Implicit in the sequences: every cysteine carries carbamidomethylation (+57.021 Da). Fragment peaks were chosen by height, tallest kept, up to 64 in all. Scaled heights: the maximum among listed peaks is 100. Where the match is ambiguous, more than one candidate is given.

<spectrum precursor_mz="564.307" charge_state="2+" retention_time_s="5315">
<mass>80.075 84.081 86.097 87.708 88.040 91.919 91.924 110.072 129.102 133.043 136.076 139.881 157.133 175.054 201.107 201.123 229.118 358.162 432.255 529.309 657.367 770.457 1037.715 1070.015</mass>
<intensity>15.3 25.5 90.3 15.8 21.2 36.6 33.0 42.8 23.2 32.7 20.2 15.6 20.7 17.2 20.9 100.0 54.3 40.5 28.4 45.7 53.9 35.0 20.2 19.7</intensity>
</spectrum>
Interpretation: DLELGAPVASR
Estimated probability: 0.99
Elemental formula: C48H82N14O17 | Intensity explained: 57% | Bonds covered: 5 of 10 | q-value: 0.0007 | Protein match: Protein Shroom3 (SHROOM3, Q8TF72) | Observed mass: 1126.599 Da | Residues whose order the peaks leave open: D1-L2, G5-A6, V8-R11
Peak assignments: 86.097 immonium L/I, 88.040 a1, 201.123 a2, 229.118 b2, 358.162 b3, 432.255 y4, 529.309 y5, 657.367 y7, 770.457 y8

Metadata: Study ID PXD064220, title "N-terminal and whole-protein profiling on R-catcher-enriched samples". Sample from Homo sapiens. Recorded for this sample: material: cell line lysate, R-catcher-enriched proteins; treatment: R-catcher pull-down (N-terminal arginylation binder); extract: whole-protein tryptic digest, high-pH RPLC fractionated; fraction: high-pH fraction 07. The protein sample was treated with trypsin for digestion. Acquisition details: instrument Q Exactive, fragmentation HCD.